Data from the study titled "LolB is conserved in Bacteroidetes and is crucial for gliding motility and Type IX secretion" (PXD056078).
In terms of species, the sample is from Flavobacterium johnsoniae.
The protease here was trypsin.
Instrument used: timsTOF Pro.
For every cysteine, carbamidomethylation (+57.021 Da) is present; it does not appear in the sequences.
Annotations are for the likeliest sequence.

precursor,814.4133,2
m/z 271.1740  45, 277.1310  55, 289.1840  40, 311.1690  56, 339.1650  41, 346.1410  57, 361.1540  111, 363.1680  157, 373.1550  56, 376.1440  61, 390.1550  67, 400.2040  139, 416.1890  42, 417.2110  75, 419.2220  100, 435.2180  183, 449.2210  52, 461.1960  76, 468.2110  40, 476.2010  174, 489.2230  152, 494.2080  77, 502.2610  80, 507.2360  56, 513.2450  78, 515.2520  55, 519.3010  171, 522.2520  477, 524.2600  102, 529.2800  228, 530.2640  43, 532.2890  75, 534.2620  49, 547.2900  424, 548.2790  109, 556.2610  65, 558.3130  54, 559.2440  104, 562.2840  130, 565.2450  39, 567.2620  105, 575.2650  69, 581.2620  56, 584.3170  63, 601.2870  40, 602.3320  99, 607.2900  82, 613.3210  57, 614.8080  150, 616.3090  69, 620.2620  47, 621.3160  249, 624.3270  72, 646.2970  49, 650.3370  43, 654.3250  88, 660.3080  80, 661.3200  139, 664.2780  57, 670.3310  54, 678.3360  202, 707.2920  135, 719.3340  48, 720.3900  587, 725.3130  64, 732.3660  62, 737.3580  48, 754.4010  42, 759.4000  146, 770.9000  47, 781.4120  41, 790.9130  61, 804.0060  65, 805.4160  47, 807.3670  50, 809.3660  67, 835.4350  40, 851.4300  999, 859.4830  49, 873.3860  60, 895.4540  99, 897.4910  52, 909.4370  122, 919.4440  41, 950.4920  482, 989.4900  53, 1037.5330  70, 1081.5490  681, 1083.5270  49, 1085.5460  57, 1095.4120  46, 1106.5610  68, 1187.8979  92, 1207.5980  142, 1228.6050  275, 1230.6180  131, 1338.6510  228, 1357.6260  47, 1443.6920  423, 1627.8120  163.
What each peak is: y8 at 851.4300, y10 at 1081.5490, y7 at 720.3900, y9 at 950.4920, y5 at 522.2520, b5 at 547.2900, y13 at 1443.6920, y11 at 1228.6050, y6 at 621.3160, b5-H2O at 529.2800, y12-H2O at 1338.6510, b6 at 678.3360, y4 at 435.2180, precursor at 1627.8120, int. SQF at 363.1680, y11²⁺ at 614.8080, b7-H2O at 759.4000, b6-H2O at 660.3080, int. SQFM at 494.2080, y4-H2O at 417.2110, b10 at 1106.5610, int. SSNS at 376.1440, y12-NH3²⁺ at 670.3310, b9-H2O at 989.4900, precursor-H2O²⁺ at 805.4160, b5-NH3 at 530.2640, a6 at 650.3370
Proposed sequence: ALSQFMVMVVSSNSK (confident, 99%)
Molecular formula: C70H118N18O22S2 | Calculated monoisotopic mass: 1626.8109 Da | Bond coverage: 9 of 14 | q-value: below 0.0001 | Order not fixed by the main ion series: A1-L2, S3-Q4, S12-K15